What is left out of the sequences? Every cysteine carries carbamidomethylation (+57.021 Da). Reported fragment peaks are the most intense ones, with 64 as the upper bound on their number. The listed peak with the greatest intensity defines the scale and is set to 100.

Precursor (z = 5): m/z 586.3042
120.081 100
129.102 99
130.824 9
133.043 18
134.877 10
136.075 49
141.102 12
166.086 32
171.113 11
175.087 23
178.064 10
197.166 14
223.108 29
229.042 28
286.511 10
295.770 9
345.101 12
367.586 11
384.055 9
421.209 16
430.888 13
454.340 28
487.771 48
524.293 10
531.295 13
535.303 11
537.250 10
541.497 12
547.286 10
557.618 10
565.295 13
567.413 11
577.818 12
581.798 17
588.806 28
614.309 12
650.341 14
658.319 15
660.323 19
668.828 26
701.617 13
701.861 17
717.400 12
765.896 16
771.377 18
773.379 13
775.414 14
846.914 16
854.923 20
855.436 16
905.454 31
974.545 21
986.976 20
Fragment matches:
* 717.400 = y12(2+)
* 854.923 = y14(2+)
* 905.454 = y15(2+)
* 986.976 = y16(2+)
* 658.319 = y16(3+)
* 454.340 = b4
* 567.413 = b5
* 660.323 = y6-18
* 765.896 = y13-18(2+)
* 120.081 = imm(F)
* 133.043 = imm(C(cam))
* 136.075 = imm(Y)
Best hit: KVILLDGSEYTCDVEKRSRGQVLFD (confidence 0.90)
Formula: C127H207N35O42S
Theoretical neutral mass: 2926.4859 Da
Matched intensity: 32%
Bonds covered: 6 of 24
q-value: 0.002
Protein: Band 4.1-like protein 3 (EPB41L3, Q9Y2J2)
Organism: Homo sapiens
Residues the ladder does not order: K1-L4, D6-E9, C12-D13, V14-D25

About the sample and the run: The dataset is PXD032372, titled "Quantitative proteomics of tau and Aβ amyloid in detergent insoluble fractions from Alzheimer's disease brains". Species: Homo sapiens. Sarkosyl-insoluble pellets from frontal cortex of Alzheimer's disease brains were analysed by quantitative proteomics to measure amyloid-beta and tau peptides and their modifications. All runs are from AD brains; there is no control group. The sample: material: frontal cortex; clinical group: Alzheimer's disease. Enzymatic digestion was performed using Lys-N. Note that the data were acquired on Orbitrap Eclipse with HCD fragmentation.